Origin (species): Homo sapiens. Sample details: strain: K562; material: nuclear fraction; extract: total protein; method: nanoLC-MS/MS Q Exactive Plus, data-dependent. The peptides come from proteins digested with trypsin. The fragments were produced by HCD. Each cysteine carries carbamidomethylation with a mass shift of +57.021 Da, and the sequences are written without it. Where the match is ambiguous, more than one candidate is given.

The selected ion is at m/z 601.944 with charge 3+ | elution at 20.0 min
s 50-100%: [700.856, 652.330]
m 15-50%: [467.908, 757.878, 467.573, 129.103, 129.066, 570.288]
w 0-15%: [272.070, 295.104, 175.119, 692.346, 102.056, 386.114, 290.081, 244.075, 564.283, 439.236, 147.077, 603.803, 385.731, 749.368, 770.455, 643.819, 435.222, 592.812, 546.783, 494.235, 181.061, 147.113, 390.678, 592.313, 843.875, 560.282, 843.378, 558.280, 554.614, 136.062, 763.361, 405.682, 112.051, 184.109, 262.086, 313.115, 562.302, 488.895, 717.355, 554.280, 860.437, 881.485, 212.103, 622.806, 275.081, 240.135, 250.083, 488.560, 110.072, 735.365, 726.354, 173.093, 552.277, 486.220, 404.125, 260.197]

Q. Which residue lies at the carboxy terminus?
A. Arginine, symbol R.

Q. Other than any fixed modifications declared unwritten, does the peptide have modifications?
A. No.

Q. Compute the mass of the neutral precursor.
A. Subtract 1.00728 from the m/z and multiply the result by 3: 1802.810 Da.

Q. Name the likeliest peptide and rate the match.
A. ECNPPNSQPASYQRR
Estimated confidence: firm

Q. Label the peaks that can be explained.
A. 175.12 is y(1), 439.24 is y(7)²⁺, 546.78 is y(9)²⁺, 603.80 is y(10)²⁺, 652.33 is y(11)²⁺, 700.86 is y(12)²⁺, 467.57 is y(12)³⁺, 757.88 is y(13)²⁺, 290.08 is b(2), 404.13 is b(3), 692.35 is y(5)-NH3, 860.44 is y(7)-NH3, 643.82 is y(11)-NH3²⁺, 749.37 is y(13)-NH3²⁺, 272.07 is b(2)-H2O, 386.11 is b(3)-H2O, 102.06 is a(1), 262.09 is a(2), 184.11 is internal NP-CO, 212.10 is internal NP, 275.08 is internal CN, 467.91 is y(12)³⁺+i